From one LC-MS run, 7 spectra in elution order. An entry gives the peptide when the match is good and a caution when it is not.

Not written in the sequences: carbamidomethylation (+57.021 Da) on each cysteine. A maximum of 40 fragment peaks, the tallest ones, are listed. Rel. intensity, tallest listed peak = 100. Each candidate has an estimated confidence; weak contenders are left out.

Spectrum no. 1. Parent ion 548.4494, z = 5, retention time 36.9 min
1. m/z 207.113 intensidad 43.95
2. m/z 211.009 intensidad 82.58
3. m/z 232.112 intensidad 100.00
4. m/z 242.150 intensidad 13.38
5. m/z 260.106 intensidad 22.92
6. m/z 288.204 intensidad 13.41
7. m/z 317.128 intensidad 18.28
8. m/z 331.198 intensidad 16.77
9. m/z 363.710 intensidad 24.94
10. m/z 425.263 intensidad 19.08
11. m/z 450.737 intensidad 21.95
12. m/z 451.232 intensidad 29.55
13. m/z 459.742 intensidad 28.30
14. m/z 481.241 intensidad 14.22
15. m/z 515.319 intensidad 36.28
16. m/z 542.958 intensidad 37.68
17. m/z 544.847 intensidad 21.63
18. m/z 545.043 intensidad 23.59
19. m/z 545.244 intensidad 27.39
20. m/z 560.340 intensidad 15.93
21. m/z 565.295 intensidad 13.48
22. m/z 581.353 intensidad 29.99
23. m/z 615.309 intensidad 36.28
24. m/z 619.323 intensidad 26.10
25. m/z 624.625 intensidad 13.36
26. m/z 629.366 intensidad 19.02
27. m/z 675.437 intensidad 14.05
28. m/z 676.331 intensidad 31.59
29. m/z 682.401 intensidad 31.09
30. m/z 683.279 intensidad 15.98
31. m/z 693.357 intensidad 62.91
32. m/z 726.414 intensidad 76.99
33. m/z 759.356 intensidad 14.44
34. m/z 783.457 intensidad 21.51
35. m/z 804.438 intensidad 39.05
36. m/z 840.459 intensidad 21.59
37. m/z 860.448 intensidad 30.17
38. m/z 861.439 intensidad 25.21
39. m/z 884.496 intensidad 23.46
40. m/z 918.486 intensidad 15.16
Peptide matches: {"WFEEHHPEQGNFTHESDRDAIR at M+1": "tentative"}
Assigned peaks: 545.244 [precursor-NH3^5 iso2], 545.043 [precursor-NH3^5 iso1], 544.847 [precursor-NH3^5], 759.356 [y13++], 481.241 [y8++], 288.204 [y2], 624.625 [y16+++]

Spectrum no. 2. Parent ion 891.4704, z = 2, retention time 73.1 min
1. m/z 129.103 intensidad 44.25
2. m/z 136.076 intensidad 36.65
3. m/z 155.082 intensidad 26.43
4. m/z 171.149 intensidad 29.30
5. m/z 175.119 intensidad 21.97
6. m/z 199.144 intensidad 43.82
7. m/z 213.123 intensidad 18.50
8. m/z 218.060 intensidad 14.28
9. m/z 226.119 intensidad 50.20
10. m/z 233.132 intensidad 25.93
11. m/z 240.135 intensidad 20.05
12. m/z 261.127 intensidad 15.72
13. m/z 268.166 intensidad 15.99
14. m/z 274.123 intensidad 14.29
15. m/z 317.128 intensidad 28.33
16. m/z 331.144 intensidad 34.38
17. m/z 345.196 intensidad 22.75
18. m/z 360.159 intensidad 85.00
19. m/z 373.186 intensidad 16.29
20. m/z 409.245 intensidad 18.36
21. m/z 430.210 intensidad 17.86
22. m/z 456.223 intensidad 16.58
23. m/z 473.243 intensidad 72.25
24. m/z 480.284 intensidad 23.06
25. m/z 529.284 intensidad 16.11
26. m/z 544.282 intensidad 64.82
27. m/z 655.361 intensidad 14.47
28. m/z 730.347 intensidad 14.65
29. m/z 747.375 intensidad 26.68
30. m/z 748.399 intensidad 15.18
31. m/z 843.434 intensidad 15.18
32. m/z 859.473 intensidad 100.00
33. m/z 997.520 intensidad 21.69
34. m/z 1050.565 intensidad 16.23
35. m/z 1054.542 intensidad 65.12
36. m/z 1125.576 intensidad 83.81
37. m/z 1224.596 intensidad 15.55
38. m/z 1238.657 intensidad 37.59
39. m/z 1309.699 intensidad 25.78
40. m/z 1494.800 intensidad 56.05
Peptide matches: {"[+27.9949]-IAM[+15.9949]LAIAGHLTQQNTR": "good"}
Bonds covered: 9 of 15
Assigned peaks: 859.473 [precursor-CH4SO++], 360.159 [b3], 1125.576 [y10], 473.243 [b4], 1054.542 [y9], 544.282 [b5], 1238.657 [y11], 747.375 [y6], 233.132 [internal-M[+15.9949]L-CO], 1309.699 [y12], 480.284 [b5-CH4SO], 175.119 [y1], 997.520 [y8], 213.123 [b2], 409.245 [b4-CH4SO], 373.186 [y3-NH3], 261.127 [internal-M[+15.9949]L], 843.434 [y7-NH3], 730.347 [y6-NH3]

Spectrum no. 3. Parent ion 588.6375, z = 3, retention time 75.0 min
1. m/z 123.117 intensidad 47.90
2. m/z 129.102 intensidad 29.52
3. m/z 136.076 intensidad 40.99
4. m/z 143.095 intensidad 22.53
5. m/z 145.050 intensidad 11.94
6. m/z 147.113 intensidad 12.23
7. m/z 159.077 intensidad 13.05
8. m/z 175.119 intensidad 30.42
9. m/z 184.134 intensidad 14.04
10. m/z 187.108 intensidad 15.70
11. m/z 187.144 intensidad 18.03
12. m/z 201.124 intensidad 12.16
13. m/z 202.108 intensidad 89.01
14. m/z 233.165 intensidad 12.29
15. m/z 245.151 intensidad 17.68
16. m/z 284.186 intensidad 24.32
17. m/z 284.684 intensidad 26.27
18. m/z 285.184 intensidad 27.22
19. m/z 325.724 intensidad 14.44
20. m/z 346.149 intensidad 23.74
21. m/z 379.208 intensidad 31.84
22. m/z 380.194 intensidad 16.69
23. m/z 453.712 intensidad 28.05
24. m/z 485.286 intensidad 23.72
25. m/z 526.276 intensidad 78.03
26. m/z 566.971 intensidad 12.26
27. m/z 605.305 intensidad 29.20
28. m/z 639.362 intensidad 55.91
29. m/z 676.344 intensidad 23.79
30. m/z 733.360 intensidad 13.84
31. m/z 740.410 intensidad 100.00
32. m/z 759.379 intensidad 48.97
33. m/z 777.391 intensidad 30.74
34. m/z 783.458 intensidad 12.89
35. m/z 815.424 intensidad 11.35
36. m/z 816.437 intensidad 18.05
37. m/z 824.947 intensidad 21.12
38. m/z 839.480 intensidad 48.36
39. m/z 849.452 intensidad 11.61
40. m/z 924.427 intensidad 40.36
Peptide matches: {"FRVSDATM[+15.9949]VTLFGFR at M+1": "firm"}
Bonds covered: 9 of 14
Assigned peaks: 740.410 [y6], 526.276 [y4], 639.362 [y5], 759.379 [b7-H2O], 839.480 [y7], 924.427 [b8], 379.208 [y3], 777.391 [b7], 175.119 [y1], 605.305 [b5], 453.712 [b8-H2O++], 676.344 [b6], 380.194 [b7-H2O++], 187.108 [internal-VS], 566.971 [precursor-CH4SO+++], 201.124 [internal-VT]

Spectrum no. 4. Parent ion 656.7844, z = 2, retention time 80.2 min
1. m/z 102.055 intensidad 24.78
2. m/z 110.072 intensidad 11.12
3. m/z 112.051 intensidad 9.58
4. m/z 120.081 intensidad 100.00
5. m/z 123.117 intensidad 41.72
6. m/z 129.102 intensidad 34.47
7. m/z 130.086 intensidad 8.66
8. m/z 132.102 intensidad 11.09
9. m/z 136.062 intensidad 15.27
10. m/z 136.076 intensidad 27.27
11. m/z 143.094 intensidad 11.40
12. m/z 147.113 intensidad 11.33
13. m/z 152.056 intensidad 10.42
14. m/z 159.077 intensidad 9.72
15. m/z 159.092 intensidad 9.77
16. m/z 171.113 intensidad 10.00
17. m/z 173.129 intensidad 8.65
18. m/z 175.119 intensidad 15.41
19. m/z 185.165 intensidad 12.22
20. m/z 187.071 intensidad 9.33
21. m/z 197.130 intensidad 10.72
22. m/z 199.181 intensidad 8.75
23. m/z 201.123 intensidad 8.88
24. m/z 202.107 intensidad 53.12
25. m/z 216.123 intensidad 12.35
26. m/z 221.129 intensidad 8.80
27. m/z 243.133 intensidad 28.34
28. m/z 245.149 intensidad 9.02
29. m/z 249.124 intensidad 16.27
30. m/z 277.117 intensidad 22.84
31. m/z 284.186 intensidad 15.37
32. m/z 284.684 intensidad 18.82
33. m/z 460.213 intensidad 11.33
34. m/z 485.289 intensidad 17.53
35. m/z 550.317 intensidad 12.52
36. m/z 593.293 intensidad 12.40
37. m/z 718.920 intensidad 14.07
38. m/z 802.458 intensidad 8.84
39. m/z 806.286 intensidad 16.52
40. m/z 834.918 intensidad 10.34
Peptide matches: {"VM[+15.9949]EDGEEVFEL": "tentative"}
Assigned peaks: 120.081 [immonium F], 243.133 [y2-H2O], 102.055 [immonium E], 806.286 [b7], 132.102 [y1]

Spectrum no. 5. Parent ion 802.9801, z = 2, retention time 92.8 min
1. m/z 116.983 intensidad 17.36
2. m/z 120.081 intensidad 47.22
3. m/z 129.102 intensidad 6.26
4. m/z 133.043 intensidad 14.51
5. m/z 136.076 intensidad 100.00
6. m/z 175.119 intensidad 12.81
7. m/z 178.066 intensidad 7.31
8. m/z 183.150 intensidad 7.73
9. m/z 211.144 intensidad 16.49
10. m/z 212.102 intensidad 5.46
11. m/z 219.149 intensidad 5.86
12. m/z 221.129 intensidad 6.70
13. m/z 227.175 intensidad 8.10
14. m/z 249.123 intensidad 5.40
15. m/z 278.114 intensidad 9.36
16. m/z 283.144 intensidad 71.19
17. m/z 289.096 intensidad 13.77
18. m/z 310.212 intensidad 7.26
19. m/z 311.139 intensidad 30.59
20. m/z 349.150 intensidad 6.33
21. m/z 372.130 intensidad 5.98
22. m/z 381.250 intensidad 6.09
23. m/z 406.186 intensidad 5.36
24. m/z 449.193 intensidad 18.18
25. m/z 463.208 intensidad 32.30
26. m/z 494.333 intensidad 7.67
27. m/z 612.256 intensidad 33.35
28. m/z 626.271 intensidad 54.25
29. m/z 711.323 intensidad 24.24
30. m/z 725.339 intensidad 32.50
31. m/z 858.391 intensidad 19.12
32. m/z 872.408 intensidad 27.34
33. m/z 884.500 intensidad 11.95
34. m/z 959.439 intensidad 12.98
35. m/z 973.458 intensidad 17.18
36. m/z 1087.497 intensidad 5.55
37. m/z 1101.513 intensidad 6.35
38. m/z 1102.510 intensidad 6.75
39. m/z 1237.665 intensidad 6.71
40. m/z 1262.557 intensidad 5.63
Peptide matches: {"IPIVALNPGGILNWK": "tentative"}
Assigned peaks: 211.144 [b2], 884.500 [y8], 183.150 [a2], 494.333 [b5], 129.102 [y1-H2O]

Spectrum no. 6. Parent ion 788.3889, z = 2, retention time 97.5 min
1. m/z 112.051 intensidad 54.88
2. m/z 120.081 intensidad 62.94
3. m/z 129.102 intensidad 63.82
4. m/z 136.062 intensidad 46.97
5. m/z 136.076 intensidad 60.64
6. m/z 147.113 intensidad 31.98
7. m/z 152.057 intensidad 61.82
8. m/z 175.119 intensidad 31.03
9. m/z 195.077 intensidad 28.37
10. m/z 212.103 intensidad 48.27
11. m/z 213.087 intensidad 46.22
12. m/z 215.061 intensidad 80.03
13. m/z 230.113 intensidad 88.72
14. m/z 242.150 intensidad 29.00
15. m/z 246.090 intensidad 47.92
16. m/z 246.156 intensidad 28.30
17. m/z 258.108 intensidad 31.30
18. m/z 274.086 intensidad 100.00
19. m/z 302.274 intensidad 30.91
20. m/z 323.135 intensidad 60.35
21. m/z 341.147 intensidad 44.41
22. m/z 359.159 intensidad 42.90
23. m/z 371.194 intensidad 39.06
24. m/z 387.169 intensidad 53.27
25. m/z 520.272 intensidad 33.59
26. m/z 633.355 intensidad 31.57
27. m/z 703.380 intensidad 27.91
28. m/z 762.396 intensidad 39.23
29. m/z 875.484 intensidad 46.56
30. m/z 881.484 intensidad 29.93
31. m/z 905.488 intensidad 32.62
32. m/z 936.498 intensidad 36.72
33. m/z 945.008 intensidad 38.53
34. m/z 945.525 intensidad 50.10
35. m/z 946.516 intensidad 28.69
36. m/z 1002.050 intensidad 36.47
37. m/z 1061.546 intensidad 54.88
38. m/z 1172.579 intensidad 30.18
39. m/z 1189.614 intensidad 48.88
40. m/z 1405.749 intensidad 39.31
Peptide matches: {"[+27.9949]-NMLQDALELSQASK": "good"}
Bonds covered: 9 of 13
Assigned peaks: 274.086 [b2], 129.102 [y1-H2O], 1061.546 [y10], 387.169 [b3], 1189.614 [y11], 246.090 [a2], 875.484 [y8], 762.396 [y7], 520.272 [y5], 147.113 [y1], 633.355 [y6], 1172.579 [y11-NH3], 946.516 [y9]

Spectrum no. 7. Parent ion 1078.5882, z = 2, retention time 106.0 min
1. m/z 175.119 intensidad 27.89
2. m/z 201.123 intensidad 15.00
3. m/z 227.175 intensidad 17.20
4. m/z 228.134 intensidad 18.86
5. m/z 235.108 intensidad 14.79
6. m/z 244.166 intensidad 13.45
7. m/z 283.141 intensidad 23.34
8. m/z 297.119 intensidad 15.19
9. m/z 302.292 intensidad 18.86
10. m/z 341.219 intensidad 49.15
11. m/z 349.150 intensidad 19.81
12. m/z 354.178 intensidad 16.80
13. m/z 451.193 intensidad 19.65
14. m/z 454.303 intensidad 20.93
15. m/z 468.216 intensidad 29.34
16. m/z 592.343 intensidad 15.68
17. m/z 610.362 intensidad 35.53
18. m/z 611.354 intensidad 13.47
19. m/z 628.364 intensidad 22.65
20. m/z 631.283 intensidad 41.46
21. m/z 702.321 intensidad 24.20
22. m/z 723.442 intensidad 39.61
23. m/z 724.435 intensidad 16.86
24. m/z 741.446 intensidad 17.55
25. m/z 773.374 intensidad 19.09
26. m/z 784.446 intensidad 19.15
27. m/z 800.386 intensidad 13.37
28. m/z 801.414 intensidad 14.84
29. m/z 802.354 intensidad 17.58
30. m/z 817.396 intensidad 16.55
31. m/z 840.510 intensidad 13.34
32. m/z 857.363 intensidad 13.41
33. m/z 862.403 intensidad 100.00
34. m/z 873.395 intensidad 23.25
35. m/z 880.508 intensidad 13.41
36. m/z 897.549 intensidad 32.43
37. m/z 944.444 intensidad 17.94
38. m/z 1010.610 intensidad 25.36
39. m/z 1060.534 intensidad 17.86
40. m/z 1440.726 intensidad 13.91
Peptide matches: {"IINISSIVGLIGNPGQANYAAA": "good"}
Bonds covered: 9 of 21
Assigned peaks: 862.403 [y9], 341.219 [b3], 631.283 [internal-PGQANY], 723.442 [b7-H2O], 610.362 [b6-H2O], 897.549 [b9], 468.216 [internal-PGQAN], 1010.610 [b10], 283.141 [internal-PGQ], 628.364 [b6], 454.303 [b4], 349.150 [internal-ANY], 228.134 [internal-IN], 741.446 [b7], 227.175 [b2], 724.435 [b7-NH3], 354.178 [internal-PGQA], 201.123 [internal-IS], 235.108 [internal-YA], 880.508 [b9-NH3], 840.510 [b8]

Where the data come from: Source species: Ectocarpus siliculosus. The protease used was trypsin. Measured on Q Exactive HF-X (HCD).